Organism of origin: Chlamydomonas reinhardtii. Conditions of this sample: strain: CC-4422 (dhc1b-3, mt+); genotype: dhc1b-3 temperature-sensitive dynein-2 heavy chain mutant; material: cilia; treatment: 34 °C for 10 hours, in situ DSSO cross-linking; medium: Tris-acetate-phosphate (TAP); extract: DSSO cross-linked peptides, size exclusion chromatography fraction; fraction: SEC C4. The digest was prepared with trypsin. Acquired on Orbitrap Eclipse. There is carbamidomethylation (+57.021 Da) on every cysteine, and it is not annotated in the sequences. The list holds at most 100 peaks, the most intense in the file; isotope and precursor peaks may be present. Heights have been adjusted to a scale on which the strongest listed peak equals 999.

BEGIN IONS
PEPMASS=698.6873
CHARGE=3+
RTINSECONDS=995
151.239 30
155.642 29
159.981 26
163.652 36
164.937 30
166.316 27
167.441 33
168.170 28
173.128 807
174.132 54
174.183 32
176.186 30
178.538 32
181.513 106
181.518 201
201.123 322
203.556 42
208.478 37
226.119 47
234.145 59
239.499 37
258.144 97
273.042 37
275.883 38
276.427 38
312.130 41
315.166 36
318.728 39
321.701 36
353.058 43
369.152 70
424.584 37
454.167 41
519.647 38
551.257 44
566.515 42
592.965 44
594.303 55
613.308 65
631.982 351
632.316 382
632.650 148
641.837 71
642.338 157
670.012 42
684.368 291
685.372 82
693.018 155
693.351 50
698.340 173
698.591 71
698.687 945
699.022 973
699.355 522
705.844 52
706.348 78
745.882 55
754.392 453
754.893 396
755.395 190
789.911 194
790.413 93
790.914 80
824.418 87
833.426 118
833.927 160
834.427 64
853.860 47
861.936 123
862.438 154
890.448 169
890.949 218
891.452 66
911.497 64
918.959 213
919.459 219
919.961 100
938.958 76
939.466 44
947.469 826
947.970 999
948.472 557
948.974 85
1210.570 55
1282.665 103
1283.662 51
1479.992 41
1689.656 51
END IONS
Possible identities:
1. SLGGGGSAPQPHHNLPGGPAASK: 0.99
Modified residues: none | Elemental formula: C89H140N30O29 | Theoretical neutral mass: 2093.0402 Da | Precursor mass error: -0.1 ppm | Backbone bonds with an ion: 11 of 22 | Protein match: EF-hand domain-containing protein (CHLRE_09g413950v5, A0A2K3DFU4) | Location: 2394-2416 | Protein's organism: Chlamydomonas reinhardtii | Measured neutral mass: 2093.040 Da
Identified fragments: 234.145 = y(2), 684.368 = y(8), 911.497 = y(10), 1282.665 = y(13), 641.837 = y(13)++, 754.392 = y(15)++, 789.911 = y(16)++, 833.426 = y(17)++, 861.936 = y(18)++, 890.448 = y(19)++, 918.959 = y(20)++, 947.469 = y(21)++, 631.982 = y(21)+++, 201.123 = b(2), 258.144 = b(3), 315.166 = b(4), 705.844 = b(15)++, 745.882 = y(15)-NH3++, 824.418 = y(17)-H2O++, 938.958 = y(21)-NH3++, 173.128 = a(2), 693.018 = precursor-NH3+++, 698.687 = precursor+++, 226.119 = internal-PQ, 174.132 = a(2) 13C, 632.316 = y(21)+++ 13C, 632.650 = y(21)+++ 13C2, 685.372 = y(8) 13C, 693.351 = precursor-NH3+++ 13C, 699.022 = precursor+++ 13C, 699.355 = precursor+++ 13C2, 706.348 = b(15)++ 13C, 754.893 = y(15)++ 13C, 755.395 = y(15)++ 13C2, 790.413 = y(16)++ 13C, 790.914 = y(16)++ 13C2, 833.927 = y(17)++ 13C, 834.427 = y(17)++ 13C2, 862.438 = y(18)++ 13C, 890.949 = y(19)++ 13C, 891.452 = y(19)++ 13C2, 919.459 = y(20)++ 13C, 919.961 = y(20)++ 13C2, 939.466 = y(21)-NH3++ 13C, 947.970 = y(21)++ 13C, 948.472 = y(21)++ 13C2, 948.974 = y(21)++ 13C3, 1283.662 = y(13) 13C